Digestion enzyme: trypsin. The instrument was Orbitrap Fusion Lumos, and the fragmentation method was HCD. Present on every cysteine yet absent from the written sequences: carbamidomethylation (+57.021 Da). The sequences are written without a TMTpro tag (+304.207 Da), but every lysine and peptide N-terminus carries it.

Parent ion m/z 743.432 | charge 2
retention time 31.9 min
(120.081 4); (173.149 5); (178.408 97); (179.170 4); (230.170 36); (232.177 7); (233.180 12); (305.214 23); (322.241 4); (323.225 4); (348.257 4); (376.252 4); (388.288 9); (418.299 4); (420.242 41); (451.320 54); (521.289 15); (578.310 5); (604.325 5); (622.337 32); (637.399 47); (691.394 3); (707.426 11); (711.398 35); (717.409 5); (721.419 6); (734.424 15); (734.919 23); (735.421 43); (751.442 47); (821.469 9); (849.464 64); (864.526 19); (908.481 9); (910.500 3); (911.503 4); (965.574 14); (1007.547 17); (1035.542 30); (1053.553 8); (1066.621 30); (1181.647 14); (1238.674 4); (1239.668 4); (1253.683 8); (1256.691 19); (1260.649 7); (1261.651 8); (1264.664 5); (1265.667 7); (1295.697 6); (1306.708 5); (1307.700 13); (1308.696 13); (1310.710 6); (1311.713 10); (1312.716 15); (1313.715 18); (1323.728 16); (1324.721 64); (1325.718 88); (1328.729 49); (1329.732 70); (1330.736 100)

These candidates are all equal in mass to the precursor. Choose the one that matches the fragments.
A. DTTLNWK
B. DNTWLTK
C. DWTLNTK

A
Matches among the b and y ions: 12 for A, 4 for B and 4 for C.

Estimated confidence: very high, 99%
Peak annotations: 451.320 [y1+], 637.399 [y2+], 751.442 [y3+], 864.526 [y4+], 965.574 [y5+], 1066.621 [y6+], 420.242 [b1+], 521.289 [b2+], 622.337 [b3+], 735.421 [b4+], 849.464 [b5+], 1035.542 [b6+], 604.325 [b3-H2O+], 717.409 [b4-H2O+], 707.426 [a4+], 821.469 [a5+], 1007.547 [a6+], 734.424 [precursor-H2O++], 734.919 [precursor-NH3++], 305.214 [cleaved tag]